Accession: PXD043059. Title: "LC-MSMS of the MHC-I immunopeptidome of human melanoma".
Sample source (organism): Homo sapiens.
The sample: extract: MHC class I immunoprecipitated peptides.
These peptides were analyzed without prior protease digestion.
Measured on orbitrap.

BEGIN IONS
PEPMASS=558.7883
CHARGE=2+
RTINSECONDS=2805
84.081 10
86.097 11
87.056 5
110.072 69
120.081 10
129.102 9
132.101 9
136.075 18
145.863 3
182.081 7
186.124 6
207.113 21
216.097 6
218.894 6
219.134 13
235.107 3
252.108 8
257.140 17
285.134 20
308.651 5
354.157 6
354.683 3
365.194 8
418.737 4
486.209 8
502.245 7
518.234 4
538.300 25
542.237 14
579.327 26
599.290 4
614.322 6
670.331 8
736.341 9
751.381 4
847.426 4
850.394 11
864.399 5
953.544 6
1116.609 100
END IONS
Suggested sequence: HFQEKVESL, 0.98
Modified residues: none
Elemental formula: C50H77N13O16
Theoretical neutral mass: 1115.5611 Da
Precursor error: +0.8 ppm
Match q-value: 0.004
Protein: Amyloid-beta precursor protein (APP, P05067)
Fragment matches: 132.101 (y1); 219.134 (y2); 285.134 (b2); 542.237 (b4); 670.331 (b5); 751.381 (b6-H2O); 257.140 (a2); 84.081 (imm K-NH3); 86.097 (imm L/I); 110.072 (imm H); 120.081 (imm F)
Likely interfering peptide: SFHNIHNTF [z=2] - 235.107 (b2); 486.209 (b4); 518.234 (y4); 599.290 (b5); 850.394 (b7)